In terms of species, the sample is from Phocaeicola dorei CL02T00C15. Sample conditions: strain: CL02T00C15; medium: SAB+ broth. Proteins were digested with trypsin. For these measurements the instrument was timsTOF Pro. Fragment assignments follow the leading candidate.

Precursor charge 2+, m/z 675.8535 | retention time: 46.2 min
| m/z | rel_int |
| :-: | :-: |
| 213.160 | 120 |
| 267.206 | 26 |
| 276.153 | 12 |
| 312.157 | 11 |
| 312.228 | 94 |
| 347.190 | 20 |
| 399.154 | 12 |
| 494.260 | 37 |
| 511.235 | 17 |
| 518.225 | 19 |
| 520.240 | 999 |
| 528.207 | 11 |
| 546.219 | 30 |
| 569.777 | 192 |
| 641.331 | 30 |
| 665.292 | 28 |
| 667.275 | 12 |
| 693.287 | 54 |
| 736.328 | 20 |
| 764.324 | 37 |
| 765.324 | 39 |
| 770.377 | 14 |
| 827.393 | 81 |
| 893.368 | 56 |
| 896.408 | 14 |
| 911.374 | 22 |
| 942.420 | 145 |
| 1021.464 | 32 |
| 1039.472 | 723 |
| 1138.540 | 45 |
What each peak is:
ion	m/z
y8	942.420
y9	1039.472
y9 2+	520.240
y10	1138.540
y10 2+	569.777
b2	213.160
b3	312.228
y9-H2O	1021.464
y9-H2O 2+	511.235
Best candidate: VLVPNGEFYANK, probability 90%
Mods: none | Elemental formula: C63H95N15O18 | Calculated mass: 1349.6980 Da | Intensity explained: 80% | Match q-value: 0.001 | From protein: Ribosome-associated translation inhibitor RaiA (raiA, A0A5M5ZLH7) | Position in protein: 58-69 | Species: Phocaeicola dorei | Residues whose order the peaks leave open: V1-L2, N5-K12